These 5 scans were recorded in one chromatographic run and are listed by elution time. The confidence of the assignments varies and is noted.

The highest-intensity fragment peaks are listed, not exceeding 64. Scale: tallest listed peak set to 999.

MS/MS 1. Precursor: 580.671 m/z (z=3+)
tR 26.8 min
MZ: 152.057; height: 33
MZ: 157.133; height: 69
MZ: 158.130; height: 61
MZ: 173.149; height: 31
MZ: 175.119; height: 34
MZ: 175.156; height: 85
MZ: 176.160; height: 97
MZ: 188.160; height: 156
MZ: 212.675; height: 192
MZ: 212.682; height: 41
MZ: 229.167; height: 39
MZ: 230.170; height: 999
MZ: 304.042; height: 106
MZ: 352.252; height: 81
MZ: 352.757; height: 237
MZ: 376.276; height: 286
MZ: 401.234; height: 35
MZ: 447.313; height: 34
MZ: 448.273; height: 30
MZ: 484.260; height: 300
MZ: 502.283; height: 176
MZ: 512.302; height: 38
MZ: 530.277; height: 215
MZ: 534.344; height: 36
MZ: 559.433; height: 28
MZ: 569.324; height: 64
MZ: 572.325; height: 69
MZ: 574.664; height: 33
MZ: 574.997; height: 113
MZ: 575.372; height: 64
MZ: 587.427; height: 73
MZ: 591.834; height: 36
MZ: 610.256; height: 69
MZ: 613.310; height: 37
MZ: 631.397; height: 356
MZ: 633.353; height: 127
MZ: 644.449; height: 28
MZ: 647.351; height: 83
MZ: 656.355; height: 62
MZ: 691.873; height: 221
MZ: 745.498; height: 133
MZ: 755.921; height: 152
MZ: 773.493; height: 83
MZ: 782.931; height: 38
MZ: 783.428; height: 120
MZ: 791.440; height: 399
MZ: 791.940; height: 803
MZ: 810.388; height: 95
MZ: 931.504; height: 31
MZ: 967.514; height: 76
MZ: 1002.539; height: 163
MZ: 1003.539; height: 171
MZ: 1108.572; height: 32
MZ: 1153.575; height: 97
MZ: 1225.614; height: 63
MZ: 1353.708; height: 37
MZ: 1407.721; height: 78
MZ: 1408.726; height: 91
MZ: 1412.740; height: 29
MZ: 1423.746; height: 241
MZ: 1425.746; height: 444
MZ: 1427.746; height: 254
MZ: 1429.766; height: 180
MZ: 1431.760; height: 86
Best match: none found

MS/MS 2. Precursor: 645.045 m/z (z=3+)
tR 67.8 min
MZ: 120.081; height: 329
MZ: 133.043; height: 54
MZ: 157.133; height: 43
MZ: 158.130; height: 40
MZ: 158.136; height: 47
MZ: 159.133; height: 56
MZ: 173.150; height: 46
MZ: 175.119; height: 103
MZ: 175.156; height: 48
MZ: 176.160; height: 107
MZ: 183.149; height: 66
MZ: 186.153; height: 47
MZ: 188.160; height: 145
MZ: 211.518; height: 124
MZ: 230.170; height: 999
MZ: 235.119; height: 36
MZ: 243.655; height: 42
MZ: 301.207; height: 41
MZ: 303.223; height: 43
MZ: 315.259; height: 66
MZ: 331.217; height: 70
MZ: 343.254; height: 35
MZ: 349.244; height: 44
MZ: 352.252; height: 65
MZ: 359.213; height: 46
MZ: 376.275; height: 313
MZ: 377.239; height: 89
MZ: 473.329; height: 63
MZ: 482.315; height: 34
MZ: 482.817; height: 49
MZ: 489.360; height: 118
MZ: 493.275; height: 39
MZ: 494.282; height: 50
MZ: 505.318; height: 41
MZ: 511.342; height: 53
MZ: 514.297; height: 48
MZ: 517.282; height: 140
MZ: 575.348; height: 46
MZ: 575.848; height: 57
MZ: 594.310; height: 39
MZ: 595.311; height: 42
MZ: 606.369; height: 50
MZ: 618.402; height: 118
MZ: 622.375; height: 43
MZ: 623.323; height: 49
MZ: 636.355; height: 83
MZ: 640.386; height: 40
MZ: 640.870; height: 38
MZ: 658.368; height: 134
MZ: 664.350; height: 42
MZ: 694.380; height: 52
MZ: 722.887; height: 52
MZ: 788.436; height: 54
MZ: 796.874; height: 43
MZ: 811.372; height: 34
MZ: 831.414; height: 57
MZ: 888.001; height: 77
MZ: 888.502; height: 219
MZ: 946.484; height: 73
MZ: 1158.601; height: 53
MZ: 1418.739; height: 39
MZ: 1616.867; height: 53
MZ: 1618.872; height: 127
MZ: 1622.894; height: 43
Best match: [TMT6plex]-TYVEK[TMT6plex]VDELK[TMT6plex] with a sodium ion in place of a proton (+21.982 Da); the site is not settled
Match confidence: probable
Matched peaks: 376.28 y1; 489.36 y2; 618.40 y3; 606.37 y6 2+; 331.22 b1; 494.28 b2; 658.37 b7 2+; 722.89 b8 2+; 303.22 a1; 230.17 tag ion

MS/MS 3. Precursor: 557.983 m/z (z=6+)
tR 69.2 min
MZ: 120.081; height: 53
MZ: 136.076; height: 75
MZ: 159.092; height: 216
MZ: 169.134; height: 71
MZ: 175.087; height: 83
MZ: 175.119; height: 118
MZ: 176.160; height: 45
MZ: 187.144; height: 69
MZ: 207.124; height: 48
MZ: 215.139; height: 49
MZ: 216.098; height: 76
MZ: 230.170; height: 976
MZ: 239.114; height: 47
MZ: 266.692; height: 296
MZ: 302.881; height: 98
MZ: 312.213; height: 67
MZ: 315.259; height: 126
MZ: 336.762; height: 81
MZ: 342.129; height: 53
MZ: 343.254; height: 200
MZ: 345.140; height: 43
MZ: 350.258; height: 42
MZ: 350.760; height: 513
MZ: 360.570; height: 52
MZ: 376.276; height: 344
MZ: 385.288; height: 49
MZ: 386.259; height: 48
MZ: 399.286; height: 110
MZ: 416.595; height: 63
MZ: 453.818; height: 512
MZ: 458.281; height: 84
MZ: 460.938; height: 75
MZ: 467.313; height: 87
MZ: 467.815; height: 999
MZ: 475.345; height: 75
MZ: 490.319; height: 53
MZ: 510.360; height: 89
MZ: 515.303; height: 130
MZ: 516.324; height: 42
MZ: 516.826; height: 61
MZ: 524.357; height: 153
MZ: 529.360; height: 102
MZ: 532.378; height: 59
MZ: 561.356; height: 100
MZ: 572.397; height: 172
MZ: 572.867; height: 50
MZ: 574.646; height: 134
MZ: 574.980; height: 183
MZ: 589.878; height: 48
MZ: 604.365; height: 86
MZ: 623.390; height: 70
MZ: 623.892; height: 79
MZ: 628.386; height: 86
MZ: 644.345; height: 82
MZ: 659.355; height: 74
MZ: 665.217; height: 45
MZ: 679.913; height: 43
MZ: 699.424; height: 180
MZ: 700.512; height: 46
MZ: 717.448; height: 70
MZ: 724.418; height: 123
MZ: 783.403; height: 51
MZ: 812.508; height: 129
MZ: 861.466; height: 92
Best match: [TMT6plex]-IK[TMT6plex]PHLMSQEVPEDWDK[TMT6plex]QPVK[TMT6plex] and a sodium ion in place of a proton (+21.982 Da), position not fixed by the fragments
Match confidence: probable
Matched peaks: 376.28 y1; 475.35 y2; 572.40 y3; 529.36 y5 2+; 679.91 y7 2+; 861.47 y10 2+; 574.65 y10 3+; 343.25 b1; 700.51 b2; 350.76 b2 2+; 399.29 b3 2+; 467.82 b4 2+; 312.21 b4 3+; 524.36 b5 2+; 589.88 b6 2+; 315.26 a1; 216.10 internal-SQ; 345.14 internal-SQE; 665.22 internal-PE[Cation:Na]DWD; 159.09 imm W; 230.17 tag ion; 574.98 y10 3+ isotope

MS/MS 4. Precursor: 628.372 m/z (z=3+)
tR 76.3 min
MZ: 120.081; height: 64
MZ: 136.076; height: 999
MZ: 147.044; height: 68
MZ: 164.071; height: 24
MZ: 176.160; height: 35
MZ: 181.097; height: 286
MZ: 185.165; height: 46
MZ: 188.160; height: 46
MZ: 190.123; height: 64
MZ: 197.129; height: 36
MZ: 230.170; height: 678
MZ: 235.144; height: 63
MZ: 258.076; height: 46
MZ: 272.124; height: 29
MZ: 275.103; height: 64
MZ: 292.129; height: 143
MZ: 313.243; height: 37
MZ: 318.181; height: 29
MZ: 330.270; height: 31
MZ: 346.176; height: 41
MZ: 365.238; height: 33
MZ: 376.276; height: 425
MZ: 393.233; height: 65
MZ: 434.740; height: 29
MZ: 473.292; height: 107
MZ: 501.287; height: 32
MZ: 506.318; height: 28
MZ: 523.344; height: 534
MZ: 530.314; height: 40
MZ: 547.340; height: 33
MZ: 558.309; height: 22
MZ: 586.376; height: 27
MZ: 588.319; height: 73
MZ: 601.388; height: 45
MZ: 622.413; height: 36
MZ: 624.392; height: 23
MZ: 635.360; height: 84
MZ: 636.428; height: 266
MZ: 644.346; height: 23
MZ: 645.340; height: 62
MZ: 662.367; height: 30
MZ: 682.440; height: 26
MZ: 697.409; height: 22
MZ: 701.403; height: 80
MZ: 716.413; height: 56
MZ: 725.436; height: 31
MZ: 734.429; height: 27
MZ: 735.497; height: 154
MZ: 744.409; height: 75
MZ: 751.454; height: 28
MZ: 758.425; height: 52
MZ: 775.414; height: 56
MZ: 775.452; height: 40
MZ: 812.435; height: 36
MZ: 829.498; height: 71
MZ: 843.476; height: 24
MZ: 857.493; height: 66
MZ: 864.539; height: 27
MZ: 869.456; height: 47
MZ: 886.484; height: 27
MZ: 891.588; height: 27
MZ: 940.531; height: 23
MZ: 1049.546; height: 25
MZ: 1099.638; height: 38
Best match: YQLDK[TMT6plex]DGVVLFK[TMT6plex]
Match confidence: confident
Modified residues: a TMT 6/10/11-plex tag on K5 and a TMT 6/10/11-plex tag on K12
Backbone bonds with an ion: 8 of 11
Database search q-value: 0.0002
Matched peaks: 376.28 y1; 523.34 y2; 636.43 y3; 735.50 y4; 891.59 y6; 682.44 y8 2+; 292.13 b2; 1049.55 b7; 506.32 y2-NH3; 275.10 b2-NH3; 272.12 internal-DGV; 473.29 internal-DK[TMT6plex]; 530.31 internal-K[TMT6plex]DG; 586.38 internal-LDK[TMT6plex]; 588.32 internal-DK[TMT6plex]D; 645.34 internal-DK[TMT6plex]DG; 701.40 internal-LDK[TMT6plex]D; 120.08 imm F; 136.08 imm Y; 230.17 tag ion

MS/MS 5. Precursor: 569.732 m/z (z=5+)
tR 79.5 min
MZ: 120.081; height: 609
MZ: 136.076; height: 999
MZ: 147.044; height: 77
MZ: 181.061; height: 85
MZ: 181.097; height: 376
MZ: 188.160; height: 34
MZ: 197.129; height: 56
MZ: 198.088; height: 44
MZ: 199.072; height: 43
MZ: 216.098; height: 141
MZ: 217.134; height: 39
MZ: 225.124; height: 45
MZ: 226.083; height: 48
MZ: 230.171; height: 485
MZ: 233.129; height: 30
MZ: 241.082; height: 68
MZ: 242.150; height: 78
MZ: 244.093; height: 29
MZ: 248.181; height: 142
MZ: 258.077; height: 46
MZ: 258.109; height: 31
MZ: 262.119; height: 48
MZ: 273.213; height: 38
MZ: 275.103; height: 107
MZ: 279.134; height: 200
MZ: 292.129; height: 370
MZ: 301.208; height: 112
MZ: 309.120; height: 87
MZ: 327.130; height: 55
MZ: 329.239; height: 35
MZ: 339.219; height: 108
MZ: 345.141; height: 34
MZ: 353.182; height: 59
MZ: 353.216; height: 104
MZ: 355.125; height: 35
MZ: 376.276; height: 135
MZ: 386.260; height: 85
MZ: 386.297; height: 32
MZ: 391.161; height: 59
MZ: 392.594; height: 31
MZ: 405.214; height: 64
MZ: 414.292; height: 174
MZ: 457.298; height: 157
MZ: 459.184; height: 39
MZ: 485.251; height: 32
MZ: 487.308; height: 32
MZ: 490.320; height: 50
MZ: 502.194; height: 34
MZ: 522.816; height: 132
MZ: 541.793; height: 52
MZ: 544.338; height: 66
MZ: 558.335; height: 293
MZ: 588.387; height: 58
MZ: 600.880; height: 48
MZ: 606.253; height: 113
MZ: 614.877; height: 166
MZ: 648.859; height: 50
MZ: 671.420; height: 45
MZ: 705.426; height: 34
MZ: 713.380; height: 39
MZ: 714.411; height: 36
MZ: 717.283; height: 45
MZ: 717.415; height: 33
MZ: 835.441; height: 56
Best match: no confident match

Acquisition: The specimen is from Mus musculus. Mice were colonized from birth with the minimal microbiota Oligo-MM with or without Extibacter muris and fed a low-fat or high-fat diet for eight weeks. Liver proteomes were measured by TMT-labelled untargeted proteomics to assess the effect of E. muris colonization. Liver lysed in urea/CHAPS buffer, desalted, TMT-10-plex labelled; nano-UPLC (C18, 150 min gradient) on Q Exactive HF; search against mouse UniProt in ProteomeDiscoverer 2.2. Experimental condition: material: liver. The protein sample was treated with trypsin for digestion. Acquisition was done on Q Exactive HF.